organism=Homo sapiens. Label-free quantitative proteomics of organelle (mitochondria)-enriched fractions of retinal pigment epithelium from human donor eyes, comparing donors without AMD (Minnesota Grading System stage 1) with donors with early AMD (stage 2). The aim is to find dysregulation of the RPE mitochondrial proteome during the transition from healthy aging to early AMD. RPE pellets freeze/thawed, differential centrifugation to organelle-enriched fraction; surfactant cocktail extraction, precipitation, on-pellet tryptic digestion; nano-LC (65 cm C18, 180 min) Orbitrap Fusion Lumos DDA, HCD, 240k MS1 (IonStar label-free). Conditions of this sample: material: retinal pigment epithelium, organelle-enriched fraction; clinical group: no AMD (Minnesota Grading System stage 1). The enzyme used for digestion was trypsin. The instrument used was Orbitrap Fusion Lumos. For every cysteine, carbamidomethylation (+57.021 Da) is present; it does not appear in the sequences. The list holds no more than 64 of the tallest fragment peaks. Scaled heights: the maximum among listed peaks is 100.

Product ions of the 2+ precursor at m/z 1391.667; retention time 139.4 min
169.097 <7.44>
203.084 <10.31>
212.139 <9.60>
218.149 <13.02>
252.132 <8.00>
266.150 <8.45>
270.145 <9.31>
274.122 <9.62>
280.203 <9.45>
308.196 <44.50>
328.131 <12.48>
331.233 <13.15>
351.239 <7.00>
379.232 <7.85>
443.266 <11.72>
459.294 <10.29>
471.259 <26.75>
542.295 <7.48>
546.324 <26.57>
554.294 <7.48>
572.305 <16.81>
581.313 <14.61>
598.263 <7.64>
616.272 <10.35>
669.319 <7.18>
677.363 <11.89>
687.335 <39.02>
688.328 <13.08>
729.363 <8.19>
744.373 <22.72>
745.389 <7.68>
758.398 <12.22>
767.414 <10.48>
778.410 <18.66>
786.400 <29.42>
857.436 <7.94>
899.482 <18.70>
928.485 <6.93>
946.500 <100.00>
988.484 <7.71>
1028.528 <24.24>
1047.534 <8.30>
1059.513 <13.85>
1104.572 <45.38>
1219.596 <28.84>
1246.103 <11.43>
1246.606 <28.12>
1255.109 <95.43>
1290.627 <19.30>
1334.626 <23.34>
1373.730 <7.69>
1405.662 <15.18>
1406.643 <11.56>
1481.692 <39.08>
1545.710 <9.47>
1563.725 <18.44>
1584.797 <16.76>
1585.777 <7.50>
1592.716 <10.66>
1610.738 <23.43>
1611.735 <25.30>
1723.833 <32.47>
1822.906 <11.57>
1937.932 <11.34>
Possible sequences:
1) AMAPPIYTDVLEFDDGTPATMSQIAK [very high]
PTMs: none
Chemical formula: C123H192N28O41S2
Explained intensity: 76%
Organism: Homo sapiens
Measured neutral mass: 2781.319 Da
Peptide ends: one end was not made by the enzyme
Fragment assignments:
mz,ion
946.500,y9
1255.109,y23^2
1104.572,y11
308.196,internal PPI
1481.692,y14
687.335,internal PPIYTD
1723.833,y16
1219.596,y12
1246.606,y23-NH3^2
471.259,internal PPIY
546.324,y5
1611.735,y15+i
1610.738,y15
1334.626,y13
744.373,b7
1290.627,y24^2
778.410,y7
1563.725,b14
572.305,internal PPIYT
581.313,b6
1059.513,b10
331.233,y3
218.149,y2
677.363,y6
1822.906,y17
1246.103,y23-H2O^2
1937.932,y18
1592.716,y15-H2O
616.272,internal PATMSQ
203.084,b2
459.294,y4
274.122,b3
1545.710,b14-H2O
270.145,internal TPA
266.150,internal APP
252.132,internal TPA-H2O
379.232,internal APPI
169.097,internal AP
928.485,y9-H2O